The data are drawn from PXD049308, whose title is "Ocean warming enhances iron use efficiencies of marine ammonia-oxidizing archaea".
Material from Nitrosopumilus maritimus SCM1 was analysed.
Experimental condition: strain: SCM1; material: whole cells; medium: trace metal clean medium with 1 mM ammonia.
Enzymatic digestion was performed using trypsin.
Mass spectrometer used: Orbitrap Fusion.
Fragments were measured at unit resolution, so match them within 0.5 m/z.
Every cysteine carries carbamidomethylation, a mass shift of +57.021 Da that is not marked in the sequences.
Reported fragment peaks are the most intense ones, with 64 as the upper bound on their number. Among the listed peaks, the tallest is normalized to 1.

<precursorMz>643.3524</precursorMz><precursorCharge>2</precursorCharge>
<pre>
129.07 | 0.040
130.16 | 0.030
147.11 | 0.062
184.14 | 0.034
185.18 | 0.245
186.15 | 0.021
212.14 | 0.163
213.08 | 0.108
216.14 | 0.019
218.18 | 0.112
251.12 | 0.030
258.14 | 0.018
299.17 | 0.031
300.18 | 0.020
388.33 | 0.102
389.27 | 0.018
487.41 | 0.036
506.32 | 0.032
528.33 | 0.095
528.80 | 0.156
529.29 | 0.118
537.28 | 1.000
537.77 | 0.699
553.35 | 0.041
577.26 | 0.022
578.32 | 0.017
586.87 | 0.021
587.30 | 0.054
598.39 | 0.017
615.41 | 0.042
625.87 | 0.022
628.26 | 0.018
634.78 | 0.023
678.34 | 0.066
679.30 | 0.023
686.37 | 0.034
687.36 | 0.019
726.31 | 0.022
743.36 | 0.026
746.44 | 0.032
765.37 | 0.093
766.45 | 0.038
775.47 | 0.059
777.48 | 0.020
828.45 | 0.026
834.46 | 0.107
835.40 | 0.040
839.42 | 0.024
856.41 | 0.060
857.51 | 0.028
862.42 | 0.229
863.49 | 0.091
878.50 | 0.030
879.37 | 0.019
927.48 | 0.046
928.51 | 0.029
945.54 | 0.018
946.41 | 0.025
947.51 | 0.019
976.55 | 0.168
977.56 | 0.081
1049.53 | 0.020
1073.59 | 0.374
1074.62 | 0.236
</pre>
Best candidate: IVPNSCQVGIAK 99%
Molecular formula: C55H96N16O17S | Calculated monoisotopic mass: 1284.6860 Da | Mass error: +3.3 ppm | Intensity explained: 55% | Bonds covered: 10 of 11 | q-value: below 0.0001 | Protein: Uncharacterized protein (Nmar_0999, A9A3G3) | Residues: 304-315 | Taxon: Nitrosopumilus maritimus | Measured neutral mass: 1284.690 Da | Residues the ladder does not order: G9-I10
Peak identities: [(147.11, "y1"), (218.18, "y2"), (388.33, "y4"), (487.41, "y5"), (615.41, "y6"), (775.47, "y7"), (862.42, "y8"), (976.55, "y9"), (1073.59, "y10"), (537.28, "y10^2+"), (586.87, "y11^2+"), (129.07, "y1-18"), (598.39, "y6-17"), (528.33, "y10-18^2+"), (185.18, "a2"), (927.48, "a9"), (389.27, "y4 isotope"), (863.49, "y8 isotope"), (977.56, "y9 isotope"), (1074.62, "y10 isotope")]